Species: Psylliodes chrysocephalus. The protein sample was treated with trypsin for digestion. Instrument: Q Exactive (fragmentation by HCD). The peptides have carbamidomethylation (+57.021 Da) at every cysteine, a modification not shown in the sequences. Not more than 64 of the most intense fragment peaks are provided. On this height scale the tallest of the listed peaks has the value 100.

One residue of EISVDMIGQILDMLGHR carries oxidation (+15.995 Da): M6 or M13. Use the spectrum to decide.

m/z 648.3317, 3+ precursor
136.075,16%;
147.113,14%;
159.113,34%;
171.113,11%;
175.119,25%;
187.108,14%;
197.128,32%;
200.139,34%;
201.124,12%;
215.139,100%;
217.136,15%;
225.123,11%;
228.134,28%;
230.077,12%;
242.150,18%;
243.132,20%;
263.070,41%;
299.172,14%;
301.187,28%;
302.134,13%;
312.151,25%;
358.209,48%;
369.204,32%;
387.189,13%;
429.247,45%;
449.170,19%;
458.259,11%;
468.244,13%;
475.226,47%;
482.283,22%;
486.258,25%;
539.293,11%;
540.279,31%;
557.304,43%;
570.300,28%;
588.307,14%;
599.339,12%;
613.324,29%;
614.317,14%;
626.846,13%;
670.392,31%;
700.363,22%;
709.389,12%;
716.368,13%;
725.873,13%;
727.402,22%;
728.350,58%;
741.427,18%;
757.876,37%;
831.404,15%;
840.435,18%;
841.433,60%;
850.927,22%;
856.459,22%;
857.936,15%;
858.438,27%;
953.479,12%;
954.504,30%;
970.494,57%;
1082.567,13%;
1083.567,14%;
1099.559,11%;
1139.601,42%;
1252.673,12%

y6 at 728.350, y7 at 841.433 and y10 at 1139.601 will fit M6 but will not fit M13. So it is M6: EISVDM[Oxidation]IGQILDMLGHR.

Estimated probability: 99%
Assignments:
y1	175.12
y3	369.20
y4	482.28
y5	613.32
y6	728.35
y7	841.43
y9	1082.57
y10	1139.60
y10++	570.30
y11	1252.67
y11++	626.85
y12++	700.36
y13++	757.88
y15++	850.93
b2	243.13
y13-CH4SO++	725.87
b2-H2O	225.12
b3-H2O	312.15
a2	215.14
internal SVD	302.13
internal SVDM[Oxidation]	449.17
y9 13C	1083.57
Probably mixed in: NLADEVKDLLDQIGEGGR, 3+, precursor 648.00. Ions: b2 228.13, b3 299.17, y5 475.23, y6 588.31, y7 716.37